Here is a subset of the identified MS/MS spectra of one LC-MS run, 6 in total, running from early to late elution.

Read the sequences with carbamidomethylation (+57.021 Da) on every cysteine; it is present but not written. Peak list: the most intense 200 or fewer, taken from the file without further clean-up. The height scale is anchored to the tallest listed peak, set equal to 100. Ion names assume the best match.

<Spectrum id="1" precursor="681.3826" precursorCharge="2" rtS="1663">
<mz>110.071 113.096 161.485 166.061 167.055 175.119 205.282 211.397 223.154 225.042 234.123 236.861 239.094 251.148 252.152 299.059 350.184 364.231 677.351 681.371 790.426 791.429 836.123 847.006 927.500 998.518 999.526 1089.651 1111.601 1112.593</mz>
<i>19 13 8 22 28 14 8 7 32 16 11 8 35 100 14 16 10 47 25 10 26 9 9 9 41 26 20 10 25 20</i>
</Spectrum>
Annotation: 175.119 [y1]; 677.351 [y7]; 790.426 [y8]; 927.500 [y9]; 998.518 [y10]; 1111.601 [y11]; 251.148 [b2]; 364.231 [b3]; 223.154 [a2]; 110.071 [Imm-H]; 252.152 [b2 iso1]; 791.429 [y8 iso1]; 999.526 [y10 iso1]
Peptide matches: {"LHLAHISTAGSVR": "99%"}
Organism: Nitrospira moscoviensis

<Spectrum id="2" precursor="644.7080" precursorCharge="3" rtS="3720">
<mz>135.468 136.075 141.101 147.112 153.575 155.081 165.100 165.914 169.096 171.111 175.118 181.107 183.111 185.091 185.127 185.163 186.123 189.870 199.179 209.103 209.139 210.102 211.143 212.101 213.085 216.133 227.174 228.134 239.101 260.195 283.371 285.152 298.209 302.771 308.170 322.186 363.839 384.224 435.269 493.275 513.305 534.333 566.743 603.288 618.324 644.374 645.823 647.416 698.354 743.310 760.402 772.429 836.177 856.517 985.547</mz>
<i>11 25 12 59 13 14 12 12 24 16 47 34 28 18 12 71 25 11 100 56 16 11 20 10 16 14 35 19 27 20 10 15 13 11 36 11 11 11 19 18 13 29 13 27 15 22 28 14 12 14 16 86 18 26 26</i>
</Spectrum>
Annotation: 147.112 [y1]; 260.195 [y2]; 985.547 [y9]; 493.275 [y9++]; 227.174 [b2]; 298.209 [b3]; 435.269 [b4]; 534.333 [b5]; 647.416 [b6]; 199.179 [a2]; 308.170 [internal AHV]; 322.186 [internal IAH]
Peptide matches: {"LIAHVIGKDPDTDLALLK": "90%"}
Organism: Nitrospira moscoviensis

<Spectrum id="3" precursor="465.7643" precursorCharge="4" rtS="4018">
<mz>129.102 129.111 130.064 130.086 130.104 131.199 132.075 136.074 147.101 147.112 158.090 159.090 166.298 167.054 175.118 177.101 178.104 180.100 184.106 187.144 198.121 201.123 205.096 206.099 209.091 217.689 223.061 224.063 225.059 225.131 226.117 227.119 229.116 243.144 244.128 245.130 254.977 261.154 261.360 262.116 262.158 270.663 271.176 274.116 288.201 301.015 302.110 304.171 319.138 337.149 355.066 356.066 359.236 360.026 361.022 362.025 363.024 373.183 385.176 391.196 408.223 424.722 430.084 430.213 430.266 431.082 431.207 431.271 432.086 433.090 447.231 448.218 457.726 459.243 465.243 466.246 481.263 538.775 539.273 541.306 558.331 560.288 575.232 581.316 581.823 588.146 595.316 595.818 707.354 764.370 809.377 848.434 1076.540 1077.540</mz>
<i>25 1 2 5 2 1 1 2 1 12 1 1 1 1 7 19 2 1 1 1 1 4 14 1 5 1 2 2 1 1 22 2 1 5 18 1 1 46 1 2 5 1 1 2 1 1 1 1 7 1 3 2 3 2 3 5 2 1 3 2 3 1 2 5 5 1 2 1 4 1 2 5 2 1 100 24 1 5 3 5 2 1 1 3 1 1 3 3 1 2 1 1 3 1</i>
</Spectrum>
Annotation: 175.118 [y1]; 288.201 [y2]; 359.236 [y3]; 558.331 [y5]; 229.116 [b2]; 809.377 [b7]; 1076.540 [b10]; 538.775 [b10++]; 595.316 [b11++]; 158.090 [y1-NH3]; 271.176 [y2-NH3]; 541.306 [y5-NH3]; 201.123 [a2]; 129.111 [Imm-R]; 539.273 [b10++ iso1]; 595.818 [b11++ iso1]; 1077.540 [b10 iso1]
Peptide matches: {"DITGHERPIGILQAALR": "90%"}
Organism: Nitrospira moscoviensis

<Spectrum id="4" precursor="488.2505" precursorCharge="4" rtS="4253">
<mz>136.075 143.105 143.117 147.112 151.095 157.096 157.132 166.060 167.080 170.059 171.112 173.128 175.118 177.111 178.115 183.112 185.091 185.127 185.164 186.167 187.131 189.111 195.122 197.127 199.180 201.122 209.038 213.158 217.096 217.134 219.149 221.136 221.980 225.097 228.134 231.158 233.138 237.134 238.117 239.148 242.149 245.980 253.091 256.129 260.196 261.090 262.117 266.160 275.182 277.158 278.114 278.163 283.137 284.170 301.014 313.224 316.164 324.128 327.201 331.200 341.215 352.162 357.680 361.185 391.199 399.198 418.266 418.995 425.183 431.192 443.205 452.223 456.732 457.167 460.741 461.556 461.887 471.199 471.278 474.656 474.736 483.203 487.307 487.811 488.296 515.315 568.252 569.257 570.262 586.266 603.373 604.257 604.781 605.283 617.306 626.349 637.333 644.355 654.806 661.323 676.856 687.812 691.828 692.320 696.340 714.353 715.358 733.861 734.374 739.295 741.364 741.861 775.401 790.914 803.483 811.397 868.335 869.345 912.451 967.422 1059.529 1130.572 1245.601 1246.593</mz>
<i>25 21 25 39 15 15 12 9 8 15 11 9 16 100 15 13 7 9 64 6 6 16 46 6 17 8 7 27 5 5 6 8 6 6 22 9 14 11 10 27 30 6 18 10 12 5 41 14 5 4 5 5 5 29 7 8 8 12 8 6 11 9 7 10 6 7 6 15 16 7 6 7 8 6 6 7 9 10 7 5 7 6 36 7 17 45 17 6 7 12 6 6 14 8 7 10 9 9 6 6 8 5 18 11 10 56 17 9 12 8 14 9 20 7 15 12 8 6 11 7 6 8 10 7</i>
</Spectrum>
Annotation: 147.112 [y1]; 260.196 [y2]; 418.266 [y4]; 515.315 [y5]; 644.355 [y6]; 775.401 [y7]; 912.451 [y8]; 456.732 [y8++]; 1059.529 [y9]; 1130.572 [y10]; 1245.601 [y11]; 691.828 [y12++]; 461.556 [y12+++]; 741.364 [y13++]; 228.134 [b3]; 313.224 [y3-H2O]; 201.122 [y4-NH3++]; 626.349 [y6-H2O]; 461.887 [y12+++ iso1]; 741.861 [y13++ iso1]; 1246.593 [y11 iso1]
Peptide matches: {"GAVGAIVHDAFHMEPSALK": "99%"}
Organism: Nitrospira moscoviensis
Likely interfering peptide: IVFNYIPFADHK (3+, m/z 488.59): 213.158 [b2]; 284.170 [y2]; 399.198 [y3]; 617.306 [y5]; 637.333 [b5]; 714.353 [y6]

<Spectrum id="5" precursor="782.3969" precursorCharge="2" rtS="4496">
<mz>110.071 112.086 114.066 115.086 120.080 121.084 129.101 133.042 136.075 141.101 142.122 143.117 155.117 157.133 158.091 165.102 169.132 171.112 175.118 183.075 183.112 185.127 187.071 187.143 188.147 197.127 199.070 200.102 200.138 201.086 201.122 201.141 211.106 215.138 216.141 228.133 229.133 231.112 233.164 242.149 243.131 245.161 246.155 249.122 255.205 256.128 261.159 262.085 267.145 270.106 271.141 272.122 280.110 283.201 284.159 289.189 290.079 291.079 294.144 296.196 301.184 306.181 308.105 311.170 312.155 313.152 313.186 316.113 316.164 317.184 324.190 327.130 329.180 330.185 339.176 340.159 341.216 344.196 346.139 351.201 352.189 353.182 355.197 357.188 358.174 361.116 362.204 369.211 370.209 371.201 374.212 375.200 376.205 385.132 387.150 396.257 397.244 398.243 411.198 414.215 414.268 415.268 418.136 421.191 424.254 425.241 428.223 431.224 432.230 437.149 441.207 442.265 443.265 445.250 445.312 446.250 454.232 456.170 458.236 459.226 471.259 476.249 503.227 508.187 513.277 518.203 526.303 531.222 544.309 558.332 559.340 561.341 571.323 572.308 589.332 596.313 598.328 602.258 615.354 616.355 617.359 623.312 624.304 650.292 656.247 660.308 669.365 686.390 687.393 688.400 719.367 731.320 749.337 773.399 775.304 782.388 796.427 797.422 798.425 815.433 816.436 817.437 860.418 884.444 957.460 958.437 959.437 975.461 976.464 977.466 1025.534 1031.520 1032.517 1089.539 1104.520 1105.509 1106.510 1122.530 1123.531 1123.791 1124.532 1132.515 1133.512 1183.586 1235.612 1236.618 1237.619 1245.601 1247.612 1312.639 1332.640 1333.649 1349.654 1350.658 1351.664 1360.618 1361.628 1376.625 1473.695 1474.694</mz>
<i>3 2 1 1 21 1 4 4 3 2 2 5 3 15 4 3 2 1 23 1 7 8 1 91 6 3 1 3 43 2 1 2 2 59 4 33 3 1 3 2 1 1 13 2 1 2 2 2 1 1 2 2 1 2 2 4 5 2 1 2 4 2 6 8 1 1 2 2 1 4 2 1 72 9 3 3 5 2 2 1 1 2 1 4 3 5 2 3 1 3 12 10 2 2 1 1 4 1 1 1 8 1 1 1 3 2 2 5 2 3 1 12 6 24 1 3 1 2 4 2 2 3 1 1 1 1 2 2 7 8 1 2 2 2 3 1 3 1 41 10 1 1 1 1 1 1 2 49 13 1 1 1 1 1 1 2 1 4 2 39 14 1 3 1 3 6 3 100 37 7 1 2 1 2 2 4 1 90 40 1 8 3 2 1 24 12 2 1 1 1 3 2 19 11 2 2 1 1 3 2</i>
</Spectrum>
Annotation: 175.118 [y1]; 246.155 [y2]; 374.212 [y3]; 445.250 [y4]; 558.332 [y5]; 615.354 [y6]; 686.390 [y7]; 815.433 [y8]; 975.461 [y9]; 1122.530 [y10]; 1235.612 [y11]; 1349.654 [y12]; 215.138 [b2]; 329.180 [b3]; 442.265 [b4]; 589.332 [b5]; 158.091 [y1-NH3]; 357.188 [y3-NH3]; 428.223 [y4-NH3]; 598.328 [y6-NH3]; 669.365 [y7-NH3]; 797.422 [y8-H2O]; 957.460 [y9-H2O]; 958.437 [y9-NH3]; 1104.520 [y10-H2O]; 1105.509 [y10-NH3]; 1332.640 [y12-NH3]; 197.127 [b2-H2O]; 311.170 [b3-H2O]; 312.155 [b3-NH3]; 424.254 [b4-H2O]; 425.241 [b4-NH3]; 571.323 [b5-H2O]; 572.308 [b5-NH3]; 187.143 [a2]; 301.184 [a3]; 414.268 [a4]; 143.117 [internal GL-CO]; 157.133 [internal LA-CO]; 171.112 [internal GL]; 183.075 [internal EA-H2O]; 185.127 [internal LA]; 200.102 [internal AQ]; 200.138 [internal LN-CO]; 201.086 [internal EA]; 228.133 [internal LN]; 233.164 [internal LF-CO]; 242.149 [internal AGL]; 261.159 [internal LF]; 262.085 [internal CE-CO]; 271.141 [internal AQA]; 280.110 [internal FC-CO]; 290.079 [internal CE]; 308.105 [internal FC]; 313.186 [internal LAQ]; 341.216 [internal LNL]; 361.116 [internal CEA]; 370.209 [internal GLAQ]; 375.200 [internal NLF]; 418.136 [internal CEAG]; 421.191 [internal LFC]; 437.149 [internal FCE]; 508.187 [internal FCEA]; 112.086 [Imm-R-NH3]; 120.080 [Imm-F]; 133.042 [Imm-C(cam)]; 121.084 [Imm-F iso1]; 188.147 [a2 iso1]; 201.141 [internal LN-CO iso1]; 216.141 [b2 iso1]; 229.133 [internal LN iso1]; 330.185 [b3 iso1]; 376.205 [internal NLF iso1]; 415.268 [a4 iso1]; 443.265 [b4 iso1]; 446.250 [y4 iso1]; 559.340 [y5 iso1]; 616.355 [y6 iso1]; 617.359 [y6 iso2]; 687.393 [y7 iso1]; 688.400 [y7 iso2]; 798.425 [y8-H2O iso1]; 816.436 [y8 iso1]; 817.437 [y8 iso2]; 959.437 [y9-NH3 iso1]; 976.464 [y9 iso1]; 977.466 [y9 iso2]; 1106.510 [y10-NH3 iso1]; 1123.531 [y10 iso1]; 1124.532 [y10 iso2]; 1236.618 [y11 iso1]; 1237.619 [y11 iso2]; 1333.649 [y12-NH3 iso1]; 1350.658 [y12 iso1]; 1351.664 [y12 iso2]
Peptide matches: {"TLNLFCEAGLAQAR": "99%"}
Organism: Nitrospira moscoviensis

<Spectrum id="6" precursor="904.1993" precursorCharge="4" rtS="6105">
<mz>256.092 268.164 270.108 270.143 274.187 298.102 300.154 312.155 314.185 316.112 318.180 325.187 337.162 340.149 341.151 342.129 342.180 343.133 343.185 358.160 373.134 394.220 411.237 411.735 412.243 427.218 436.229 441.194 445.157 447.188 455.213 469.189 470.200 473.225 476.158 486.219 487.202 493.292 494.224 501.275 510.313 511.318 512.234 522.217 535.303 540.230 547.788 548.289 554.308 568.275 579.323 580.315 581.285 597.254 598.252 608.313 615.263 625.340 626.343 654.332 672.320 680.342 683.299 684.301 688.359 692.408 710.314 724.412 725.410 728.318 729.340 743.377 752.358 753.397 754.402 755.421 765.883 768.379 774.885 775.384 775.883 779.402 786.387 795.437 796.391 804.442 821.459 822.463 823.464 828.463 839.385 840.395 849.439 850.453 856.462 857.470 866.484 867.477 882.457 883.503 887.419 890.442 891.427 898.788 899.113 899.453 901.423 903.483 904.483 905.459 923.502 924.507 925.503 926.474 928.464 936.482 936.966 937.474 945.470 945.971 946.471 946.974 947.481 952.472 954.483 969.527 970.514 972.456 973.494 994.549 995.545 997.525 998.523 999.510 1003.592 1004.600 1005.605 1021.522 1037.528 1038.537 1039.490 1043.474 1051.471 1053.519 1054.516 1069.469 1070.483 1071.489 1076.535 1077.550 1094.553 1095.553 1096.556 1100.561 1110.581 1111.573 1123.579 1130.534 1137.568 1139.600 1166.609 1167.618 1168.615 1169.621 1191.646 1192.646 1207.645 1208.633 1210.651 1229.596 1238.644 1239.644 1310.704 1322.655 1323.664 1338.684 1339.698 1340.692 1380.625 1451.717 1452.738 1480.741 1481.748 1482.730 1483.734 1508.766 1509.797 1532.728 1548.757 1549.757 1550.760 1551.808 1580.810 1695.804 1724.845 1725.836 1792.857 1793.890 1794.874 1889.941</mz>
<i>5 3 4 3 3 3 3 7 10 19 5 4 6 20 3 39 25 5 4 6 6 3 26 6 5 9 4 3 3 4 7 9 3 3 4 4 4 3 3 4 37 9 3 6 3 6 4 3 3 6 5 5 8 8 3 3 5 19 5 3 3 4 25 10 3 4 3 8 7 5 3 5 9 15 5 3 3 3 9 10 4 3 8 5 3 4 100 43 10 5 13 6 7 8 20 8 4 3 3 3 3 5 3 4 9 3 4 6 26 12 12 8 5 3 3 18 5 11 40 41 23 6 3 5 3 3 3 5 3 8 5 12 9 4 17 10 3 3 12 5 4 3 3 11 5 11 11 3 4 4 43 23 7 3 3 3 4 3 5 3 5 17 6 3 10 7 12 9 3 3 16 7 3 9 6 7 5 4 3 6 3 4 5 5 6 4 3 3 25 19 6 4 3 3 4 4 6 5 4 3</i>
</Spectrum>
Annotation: 274.187 [y2]; 510.313 [y4]; 625.340 [y5]; 724.412 [y6]; 821.459 [y7]; 411.237 [y7++]; 936.482 [y8]; 1037.528 [y9]; 1094.553 [y10]; 547.788 [y10++]; 1207.645 [y11]; 1322.655 [y12]; 1451.717 [y13]; 1548.757 [y14]; 774.885 [y14++]; 1695.804 [y15]; 1792.857 [y16]; 1889.941 [y17]; 945.470 [y17++]; 358.160 [b3]; 487.202 [b4]; 615.263 [b6]; 1480.741 [b14]; 1724.845 [b16]; 394.220 [y3-NH3]; 493.292 [y4-NH3]; 608.313 [y5-NH3]; 804.442 [y7-NH3]; 1076.535 [y10-H2O]; 765.883 [y14-H2O++]; 936.966 [y17-NH3++]; 340.149 [b3-H2O]; 469.189 [b4-H2O]; 540.230 [b5-H2O]; 597.254 [b6-H2O]; 1137.568 [b21-H2O++]; 1452.738 [a14]; 298.102 [internal DEA-H2O]; 312.155 [internal DPV]; 316.112 [internal DEA]; 318.180 [internal GIF]; 337.162 [internal HAQ]; 342.129 [internal PED]; 342.180 [internal PFP]; 373.134 [internal DEAG]; 436.229 [internal VHAQ]; 455.213 [internal PEDI]; 512.234 [internal PEDIG]; 568.275 [internal PPFPE]; 683.299 [internal PPFPED]; 341.151 [b3-H2O iso1]; 343.133 [internal PED iso1]; 343.185 [internal PFP iso1]; 411.735 [y7++ iso1]; 511.318 [y4 iso1]; 548.289 [y10++ iso1]; 598.252 [b6-H2O iso1]; 626.343 [y5 iso1]; 684.301 [internal PPFPED iso1]; 725.410 [y6 iso1]; 775.384 [y14++ iso1]; 775.883 [y14++ iso2]; 822.463 [y7 iso1]; 823.464 [y7 iso2]; 945.971 [y17++ iso1]; 946.471 [y17++ iso2]; 946.974 [y17++ iso3]; 1038.537 [y9 iso1]; 1095.553 [y10 iso1]; 1096.556 [y10 iso2]; 1323.664 [y12 iso1]; 1481.748 [b14 iso1]; 1549.757 [y14 iso1]; 1550.760 [y14 iso2]; 1725.836 [b16 iso1]
Peptide matches: {"EIDEAGIFAVVHAQPFPPFPEDIGTDPVDVHVR": "99%"}
Organism: Nitrospira moscoviensis

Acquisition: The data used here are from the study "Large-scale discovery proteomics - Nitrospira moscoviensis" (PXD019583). Sample origin: Nitrospira moscoviensis. Experimental condition: run type: fraction series; strain: M-1; genome: NZ_CP011801.1; material: cells; medium: NOB mineral salts medium with nitrite; setting: membrane bioreactor, steady state; extract: soluble protein fraction, high pH reversed-phase fractionated; fraction: high pH fraction 6. Digestion enzyme: trypsin. Tandem mass spectra were obtained on Q Exactive.